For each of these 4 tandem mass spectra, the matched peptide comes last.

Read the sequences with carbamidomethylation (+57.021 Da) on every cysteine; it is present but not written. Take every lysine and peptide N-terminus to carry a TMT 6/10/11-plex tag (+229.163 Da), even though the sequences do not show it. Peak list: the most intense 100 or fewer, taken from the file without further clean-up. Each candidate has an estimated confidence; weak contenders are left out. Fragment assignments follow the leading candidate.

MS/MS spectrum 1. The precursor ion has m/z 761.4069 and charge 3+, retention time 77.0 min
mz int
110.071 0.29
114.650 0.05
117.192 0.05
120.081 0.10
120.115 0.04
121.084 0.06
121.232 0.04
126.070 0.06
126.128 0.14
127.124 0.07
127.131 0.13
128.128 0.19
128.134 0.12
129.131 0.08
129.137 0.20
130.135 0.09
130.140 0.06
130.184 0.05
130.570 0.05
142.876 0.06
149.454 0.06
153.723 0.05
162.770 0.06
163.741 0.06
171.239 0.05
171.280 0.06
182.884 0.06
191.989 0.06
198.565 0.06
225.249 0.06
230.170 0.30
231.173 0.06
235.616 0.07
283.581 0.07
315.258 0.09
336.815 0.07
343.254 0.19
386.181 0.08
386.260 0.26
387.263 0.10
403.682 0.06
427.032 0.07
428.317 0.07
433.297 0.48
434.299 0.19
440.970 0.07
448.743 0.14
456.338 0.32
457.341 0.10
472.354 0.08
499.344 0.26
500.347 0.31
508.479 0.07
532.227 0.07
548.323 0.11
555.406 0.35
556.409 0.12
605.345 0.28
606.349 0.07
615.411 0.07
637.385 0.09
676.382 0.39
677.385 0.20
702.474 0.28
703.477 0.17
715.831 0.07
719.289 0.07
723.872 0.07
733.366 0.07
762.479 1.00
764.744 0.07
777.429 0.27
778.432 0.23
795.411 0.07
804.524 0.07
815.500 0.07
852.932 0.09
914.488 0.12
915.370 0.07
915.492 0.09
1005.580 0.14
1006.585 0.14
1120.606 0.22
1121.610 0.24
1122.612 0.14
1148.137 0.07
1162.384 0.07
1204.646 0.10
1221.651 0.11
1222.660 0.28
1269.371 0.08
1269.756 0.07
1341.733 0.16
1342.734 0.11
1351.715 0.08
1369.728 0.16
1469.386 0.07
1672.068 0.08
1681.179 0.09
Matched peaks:
| m/z | ion |
|---|---|
| 110.07 | H immonium |
| 120.08 | F immonium |
| 126.13 | reporter ion |
| 127.12 | reporter ion |
| 127.13 | reporter ion |
| 128.13 | reporter ion |
| 128.13 | reporter ion |
| 129.13 | reporter ion |
| 129.14 | reporter ion |
| 130.14 | reporter ion |
| 130.14 | reporter ion |
| 230.17 | whole tag |
| 231.17 | whole tag iso1 |
| 315.26 | a1 |
| 343.25 | b1 |
| 386.18 | int. TFH |
| 433.30 | y2 |
| 434.30 | y2 iso1 |
| 448.74 | y7-H2O^2 |
| 456.34 | b2 |
| 457.34 | b2 iso1 |
| 548.32 | y3 |
| 555.41 | b3 |
| 556.41 | b3 iso1 |
| 605.35 | y4 |
| 606.35 | y4 iso1 |
| 676.38 | y5 |
| 677.39 | y5 iso1 |
| 702.47 | b4 |
| 703.48 | b4 iso1 |
| 777.43 | y6 |
| 778.43 | y6 iso1 |
| 914.49 | y7 |
| 915.49 | y7 iso1 |
| 1005.58 | b7 |
| 1006.59 | b7 iso1 |
| 1120.61 | b8 |
| 1121.61 | b8 iso1 |
| 1122.61 | b8 iso2 |
| 1221.65 | b9 |
First choice: LLVFTSDDTFHTAGDGK
Estimated confidence: 0.99
Monoisotopic mass: 2281.1996 Da | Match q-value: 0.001

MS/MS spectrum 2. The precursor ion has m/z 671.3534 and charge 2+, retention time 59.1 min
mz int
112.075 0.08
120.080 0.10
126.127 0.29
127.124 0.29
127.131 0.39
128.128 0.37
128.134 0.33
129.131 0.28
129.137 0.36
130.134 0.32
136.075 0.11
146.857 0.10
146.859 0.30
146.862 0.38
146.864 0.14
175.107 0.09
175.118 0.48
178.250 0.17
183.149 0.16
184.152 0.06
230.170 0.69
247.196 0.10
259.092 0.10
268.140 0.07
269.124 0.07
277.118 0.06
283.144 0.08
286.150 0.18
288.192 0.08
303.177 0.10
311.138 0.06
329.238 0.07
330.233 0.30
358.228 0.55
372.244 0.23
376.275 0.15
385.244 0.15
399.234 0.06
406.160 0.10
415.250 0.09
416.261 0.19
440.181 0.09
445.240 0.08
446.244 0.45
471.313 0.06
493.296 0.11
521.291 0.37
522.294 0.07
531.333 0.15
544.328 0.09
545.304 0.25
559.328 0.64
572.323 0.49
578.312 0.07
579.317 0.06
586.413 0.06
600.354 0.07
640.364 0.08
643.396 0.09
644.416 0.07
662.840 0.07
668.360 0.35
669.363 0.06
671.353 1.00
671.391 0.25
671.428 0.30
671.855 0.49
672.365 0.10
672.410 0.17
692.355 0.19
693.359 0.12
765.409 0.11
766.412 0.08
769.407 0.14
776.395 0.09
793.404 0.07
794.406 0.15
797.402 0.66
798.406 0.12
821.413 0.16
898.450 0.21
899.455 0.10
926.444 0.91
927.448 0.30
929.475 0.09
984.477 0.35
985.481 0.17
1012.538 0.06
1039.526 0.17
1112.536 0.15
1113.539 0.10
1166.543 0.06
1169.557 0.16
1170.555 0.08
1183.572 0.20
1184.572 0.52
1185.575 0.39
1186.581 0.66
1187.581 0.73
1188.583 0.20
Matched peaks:
| m/z | ion |
|---|---|
| 120.08 | F immonium |
| 126.13 | reporter ion |
| 127.12 | reporter ion |
| 127.13 | reporter ion |
| 128.13 | reporter ion |
| 128.13 | reporter ion |
| 129.13 | reporter ion |
| 129.14 | reporter ion |
| 130.13 | reporter ion |
| 136.08 | Y immonium |
| 175.12 | y1 |
| 230.17 | whole tag |
| 286.15 | y2-NH3 |
| 303.18 | y2 |
| 330.23 | a1 |
| 358.23 | b1 |
| 399.23 | y3-NH3 |
| 406.16 | int. FEE |
| 416.26 | y3 |
| 440.18 | int. YFE |
| 493.30 | a2 |
| 521.29 | b2 |
| 522.29 | b2 iso1 |
| 545.30 | y4 |
| 640.36 | a3 |
| 662.84 | parent-NH3^2 |
| 668.36 | b3 |
| 669.36 | b3 iso1 |
| 671.35 | parent^2 |
| 671.86 | parent^2 iso1 |
| 672.37 | parent^2 iso2 |
| 769.41 | a4 |
| 797.40 | b4 |
| 798.41 | b4 iso1 |
| 821.41 | y6 |
| 898.45 | a5 |
| 899.46 | a5 iso1 |
| 926.44 | b5 |
| 927.45 | b5 iso1 |
| 984.48 | y7 |
| 985.48 | y7 iso1 |
| 1039.53 | b6 |
First choice: QYFEEIQR
Estimated confidence: 0.99
Monoisotopic mass: 1340.6928 Da | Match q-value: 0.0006

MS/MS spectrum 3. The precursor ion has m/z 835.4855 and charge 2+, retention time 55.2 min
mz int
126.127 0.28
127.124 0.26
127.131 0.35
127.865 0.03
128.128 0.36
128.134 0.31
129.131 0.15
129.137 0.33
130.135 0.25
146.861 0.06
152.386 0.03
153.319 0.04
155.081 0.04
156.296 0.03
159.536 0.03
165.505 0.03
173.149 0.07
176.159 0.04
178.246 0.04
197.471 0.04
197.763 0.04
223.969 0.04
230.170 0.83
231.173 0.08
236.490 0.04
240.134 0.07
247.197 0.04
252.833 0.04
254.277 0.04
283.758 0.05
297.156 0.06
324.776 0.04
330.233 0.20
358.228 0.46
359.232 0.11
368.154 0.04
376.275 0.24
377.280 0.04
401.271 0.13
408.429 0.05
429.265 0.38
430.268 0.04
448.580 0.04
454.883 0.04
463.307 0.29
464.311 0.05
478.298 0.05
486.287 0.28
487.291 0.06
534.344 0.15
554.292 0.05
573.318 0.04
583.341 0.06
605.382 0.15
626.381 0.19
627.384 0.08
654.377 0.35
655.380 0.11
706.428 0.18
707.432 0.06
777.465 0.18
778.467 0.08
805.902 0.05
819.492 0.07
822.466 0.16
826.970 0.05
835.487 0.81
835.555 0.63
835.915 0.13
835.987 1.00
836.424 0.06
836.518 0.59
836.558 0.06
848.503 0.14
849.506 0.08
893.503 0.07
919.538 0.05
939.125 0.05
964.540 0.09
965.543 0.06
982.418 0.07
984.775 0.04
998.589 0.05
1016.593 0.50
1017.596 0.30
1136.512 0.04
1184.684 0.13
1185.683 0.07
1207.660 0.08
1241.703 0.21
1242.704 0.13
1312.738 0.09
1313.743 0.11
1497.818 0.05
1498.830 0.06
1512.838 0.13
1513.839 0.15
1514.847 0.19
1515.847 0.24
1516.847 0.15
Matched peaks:
| m/z | ion |
|---|---|
| 126.13 | reporter ion |
| 127.12 | reporter ion |
| 127.13 | reporter ion |
| 128.13 | reporter ion |
| 128.13 | reporter ion |
| 129.13 | reporter ion |
| 129.14 | reporter ion |
| 130.14 | reporter ion |
| 155.08 | int. GP |
| 230.17 | whole tag |
| 231.17 | whole tag iso1 |
| 240.13 | int. APA |
| 297.16 | int. AGPA |
| 330.23 | a1 |
| 358.23 | b1 |
| 359.23 | b1 iso1 |
| 376.28 | y1 |
| 377.28 | y1 iso1 |
| 401.27 | a2 |
| 429.27 | b2 |
| 430.27 | b2 iso1 |
| 463.31 | y2 |
| 464.31 | y2 iso1 |
| 486.29 | b3 |
| 487.29 | b3 iso1 |
| 534.34 | y3 |
| 583.34 | b4 |
| 605.38 | y4 |
| 626.38 | a5 |
| 627.38 | a5 iso1 |
| 654.38 | b5 |
| 655.38 | b5 iso1 |
| 706.43 | y5 |
| 707.43 | y5 iso1 |
| 777.47 | y6 |
| 778.47 | y6 iso1 |
| 822.47 | b7 |
| 826.97 | parent-NH3^2 |
| 835.49 | parent^2 |
| 835.99 | parent^2 iso1 |
| 848.50 | y7 |
| 849.51 | y7 iso1 |
| 893.50 | b8 |
| 919.54 | y8 |
| 964.54 | b9 |
| 965.54 | b9 iso1 |
| 998.59 | y9-H2O |
| 1016.59 | y9 |
| 1017.60 | y9 iso1 |
| 1184.68 | y11 |
| 1185.68 | y11 iso1 |
| 1207.66 | b12 |
| 1241.70 | y12 |
| 1242.70 | y12 iso1 |
| 1312.74 | y13 |
| 1313.74 | y13 iso1 |
First choice: QAGPAPAAATAASK
Estimated confidence: 0.99
Monoisotopic mass: 1668.9565 Da | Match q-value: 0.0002 | Protein match: Death-inducer obliterator 1 (DIDO1, Q9BTC0)

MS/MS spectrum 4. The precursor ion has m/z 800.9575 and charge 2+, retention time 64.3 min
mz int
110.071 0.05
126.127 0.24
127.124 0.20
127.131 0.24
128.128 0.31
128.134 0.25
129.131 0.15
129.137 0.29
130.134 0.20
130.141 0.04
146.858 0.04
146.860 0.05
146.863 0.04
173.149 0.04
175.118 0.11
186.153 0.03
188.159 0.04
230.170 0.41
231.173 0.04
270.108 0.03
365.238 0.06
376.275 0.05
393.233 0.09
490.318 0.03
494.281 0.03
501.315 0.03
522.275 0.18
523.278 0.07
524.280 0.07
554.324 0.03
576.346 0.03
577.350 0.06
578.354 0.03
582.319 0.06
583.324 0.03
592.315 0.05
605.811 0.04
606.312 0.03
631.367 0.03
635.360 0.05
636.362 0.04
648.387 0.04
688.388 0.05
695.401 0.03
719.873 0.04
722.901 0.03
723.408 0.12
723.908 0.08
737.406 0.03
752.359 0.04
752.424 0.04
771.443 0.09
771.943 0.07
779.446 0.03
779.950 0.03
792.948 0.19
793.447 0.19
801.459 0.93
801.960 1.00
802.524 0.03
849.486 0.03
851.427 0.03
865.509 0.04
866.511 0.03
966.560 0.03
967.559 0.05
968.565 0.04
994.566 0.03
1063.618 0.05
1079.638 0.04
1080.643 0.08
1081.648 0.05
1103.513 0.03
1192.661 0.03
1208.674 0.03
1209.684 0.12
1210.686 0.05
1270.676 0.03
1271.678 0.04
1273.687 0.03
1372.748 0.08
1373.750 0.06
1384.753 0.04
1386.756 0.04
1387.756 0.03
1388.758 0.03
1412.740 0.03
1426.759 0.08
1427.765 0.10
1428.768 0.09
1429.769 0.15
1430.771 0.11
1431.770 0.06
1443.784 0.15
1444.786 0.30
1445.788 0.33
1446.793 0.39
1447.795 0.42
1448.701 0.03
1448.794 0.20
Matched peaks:
| m/z | ion |
|---|---|
| 126.13 | reporter ion |
| 127.12 | reporter ion |
| 127.13 | reporter ion |
| 128.13 | reporter ion |
| 128.13 | reporter ion |
| 129.13 | reporter ion |
| 129.14 | reporter ion |
| 130.13 | reporter ion |
| 130.14 | reporter ion |
| 175.12 | y1 |
| 230.17 | whole tag |
| 231.17 | whole tag iso1 |
| 365.24 | a1 |
| 393.23 | b1 |
| 494.28 | a2 |
| 522.28 | b2 |
| 523.28 | b2 iso1 |
| 635.36 | b3 |
| 636.36 | b3 iso1 |
| 865.51 | y5 |
| 866.51 | y5 iso1 |
| 966.56 | y6 |
| 1079.64 | y7 |
| 1208.67 | y8 |
First choice: YELTGKFER
Estimated confidence: 0.90
Monoisotopic mass: 1599.9026 Da | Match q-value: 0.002

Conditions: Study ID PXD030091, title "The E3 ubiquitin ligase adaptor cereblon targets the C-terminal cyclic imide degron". Species in the dataset: Homo sapiens and Bos taurus. Sample conditions: strain: MM.1S; material: cells. Digestion enzyme: trypsin. Instrument used: Orbitrap Fusion Lumos. Fragmentation used: HCD.